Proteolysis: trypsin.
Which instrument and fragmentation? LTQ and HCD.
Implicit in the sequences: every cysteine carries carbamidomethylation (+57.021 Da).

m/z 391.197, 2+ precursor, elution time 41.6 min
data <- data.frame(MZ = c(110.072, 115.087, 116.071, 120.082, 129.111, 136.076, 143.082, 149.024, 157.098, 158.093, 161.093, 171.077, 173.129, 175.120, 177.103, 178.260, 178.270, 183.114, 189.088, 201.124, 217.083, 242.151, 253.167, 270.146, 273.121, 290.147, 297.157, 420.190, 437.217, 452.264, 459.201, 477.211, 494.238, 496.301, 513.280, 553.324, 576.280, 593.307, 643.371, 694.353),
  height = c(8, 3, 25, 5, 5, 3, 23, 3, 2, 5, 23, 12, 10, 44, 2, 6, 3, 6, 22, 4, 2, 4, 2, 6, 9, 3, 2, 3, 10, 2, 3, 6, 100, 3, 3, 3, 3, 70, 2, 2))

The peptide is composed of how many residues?
7 residues.

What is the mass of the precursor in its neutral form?
780.379 Da [(m/z − 1.00728) × 2].

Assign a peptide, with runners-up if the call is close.
1. STVGFDR, probability 99%

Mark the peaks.
175.120 (y1), 290.147 (y2), 437.217 (y3), 494.238 (y4), 593.307 (y5), 297.157 (y5^2), 694.353 (y6), 189.088 (b2), 158.093 (y1-NH3), 273.121 (y2-NH3), 420.190 (y3-NH3), 477.211 (y4-NH3), 576.280 (y5-NH3), 171.077 (b2-H2O), 270.146 (b3-H2O), 161.093 (a2), 157.098 (VG internal), 173.129 (TV-CO internal), 183.114 (TV-H2O internal), 201.124 (TV internal), 120.082 (imm F)

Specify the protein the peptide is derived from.
Molecular chaperone small heat shock protein (ibpA, Q2K4A9), residues 12 to 18.

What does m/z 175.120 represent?
It is y1 at m/z 175.120: the last residue (R), charge 1+.